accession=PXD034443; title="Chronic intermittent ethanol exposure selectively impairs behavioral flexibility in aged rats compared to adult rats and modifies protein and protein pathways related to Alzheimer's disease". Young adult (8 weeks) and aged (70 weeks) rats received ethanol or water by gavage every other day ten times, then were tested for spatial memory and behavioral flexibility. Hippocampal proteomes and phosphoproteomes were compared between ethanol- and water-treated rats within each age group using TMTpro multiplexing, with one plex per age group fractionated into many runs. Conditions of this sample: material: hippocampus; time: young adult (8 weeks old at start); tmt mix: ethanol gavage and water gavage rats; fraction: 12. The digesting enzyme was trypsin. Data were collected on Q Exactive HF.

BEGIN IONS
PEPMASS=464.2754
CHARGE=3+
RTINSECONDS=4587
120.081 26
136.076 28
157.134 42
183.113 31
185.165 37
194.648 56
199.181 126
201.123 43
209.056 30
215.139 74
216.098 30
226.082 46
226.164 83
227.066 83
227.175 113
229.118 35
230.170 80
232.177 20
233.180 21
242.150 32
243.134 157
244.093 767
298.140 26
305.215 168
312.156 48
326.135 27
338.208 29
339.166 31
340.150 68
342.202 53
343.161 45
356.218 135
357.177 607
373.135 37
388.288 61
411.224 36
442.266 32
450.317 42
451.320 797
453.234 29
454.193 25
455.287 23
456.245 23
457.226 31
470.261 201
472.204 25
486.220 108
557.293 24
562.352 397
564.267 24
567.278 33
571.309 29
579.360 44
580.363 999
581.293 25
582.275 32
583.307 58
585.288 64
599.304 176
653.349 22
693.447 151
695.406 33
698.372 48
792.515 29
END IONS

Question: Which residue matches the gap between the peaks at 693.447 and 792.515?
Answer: Gap of 99.068 observed, consistent with residue mass 99.068 for valine (V).

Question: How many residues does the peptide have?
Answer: Length: 9 residues.

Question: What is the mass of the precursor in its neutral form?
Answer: 1389.804 Da = 3 × (m/z − 1.00728).

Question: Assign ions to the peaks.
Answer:
- 451.320: y1
- 226.164: y1^2
- 580.363: y2
- 693.447: y3
- 792.515: y4
- 244.093: b2
- 357.177: b3
- 470.261: b4
- 599.304: b5
- 698.372: b6
- 562.352: y2-18
- 226.082: b2-18
- 227.066: b2-17
- 339.166: b3-18
- 340.150: b3-17
- 453.234: b4-17
- 581.293: b5-18
- 582.275: b5-17
- 216.098: a2
- 442.266: a4
- 571.309: a5
- 199.181: int LI-28
- 201.123: int EV-28
- 215.139: int IE-28
- 227.175: int LI
- 229.118: int EV
- 242.150: int QL
- 243.134: int IE
- 338.208: int LIE-18
- 342.202: int IEV
- 356.218: int LIE
- 455.287: int LIEV
- 305.215: tag ion

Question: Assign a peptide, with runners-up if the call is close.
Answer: DQLIEVIEK[TMTpro] (99%)

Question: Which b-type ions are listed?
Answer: b2, b3, b4, b5 and b6.